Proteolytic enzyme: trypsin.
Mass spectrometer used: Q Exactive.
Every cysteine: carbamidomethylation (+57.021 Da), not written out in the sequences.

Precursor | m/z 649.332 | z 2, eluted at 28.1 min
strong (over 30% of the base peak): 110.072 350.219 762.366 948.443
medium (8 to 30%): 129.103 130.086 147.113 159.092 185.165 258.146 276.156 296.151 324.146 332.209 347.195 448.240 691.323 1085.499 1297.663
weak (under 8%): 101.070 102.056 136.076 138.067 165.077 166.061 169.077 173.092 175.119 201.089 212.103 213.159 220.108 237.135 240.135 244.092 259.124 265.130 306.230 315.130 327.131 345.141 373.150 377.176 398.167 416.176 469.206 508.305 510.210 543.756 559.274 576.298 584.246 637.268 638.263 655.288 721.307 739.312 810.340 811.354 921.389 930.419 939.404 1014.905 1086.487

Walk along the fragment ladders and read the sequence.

With a charge of 2+, the precursor at m/z 649.332 amounts to 1296.649 Da as a neutral molecule.

y ions: C-terminus first, starting mass water plus a proton (19.018):
y1 147.113: +128.095 = K
y2 276.156: +129.043 = E
y3 347.195: +71.039 = A
y4 448.240: +101.045 = T
y5 576.298: +128.058 = Q
y6 691.323: +115.025 = D
y7 762.366: +71.043 = A
y8 948.443: +186.077 = W
y9 1085.499: +137.056 = H
Intact peptide (MH+) less the final y ion: 212.16 = a gap that could be L/I + V

The b ladder begins at 1.007 (a proton) and is read from the N-terminus:
b2 213.159: +212.152 = a gap that could be L/I + V
b3 350.219: +137.060 = H

That gives (212.152 Da)HWADQTAEK; these steps do not settle the rest.

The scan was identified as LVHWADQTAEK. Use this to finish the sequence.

LV weighs 212.152, for the gap of 212.152.
Peptide mass: 1296.646 Da (calculated).

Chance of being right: 0.99
Fragment assignments:
110.072  imm(H)
350.219  b3
948.443  y8
762.366  y7
1297.663  p
324.146  internal HW
1085.499  y9
129.103  y1-H2O
147.113  y1
296.151  internal HW-CO
332.209  b3-H2O
130.086  y1-NH3
185.165  a2
258.146  y2-H2O
691.323  y6
159.092  imm(W)
276.156  y2
347.195  y3
448.240  y4
237.135  internal VH
510.210  internal HWAD
559.274  y5-NH3
102.056  imm(E)
576.298  y5
173.092  internal TA
101.070  imm(Q)
416.176  internal ADQT
315.130  internal ADQ
373.150  internal WAD
327.131  internal DQT-H2O
345.141  internal DQT
930.419  y8-H2O
213.159  b2
244.092  internal DQ
201.089  internal AE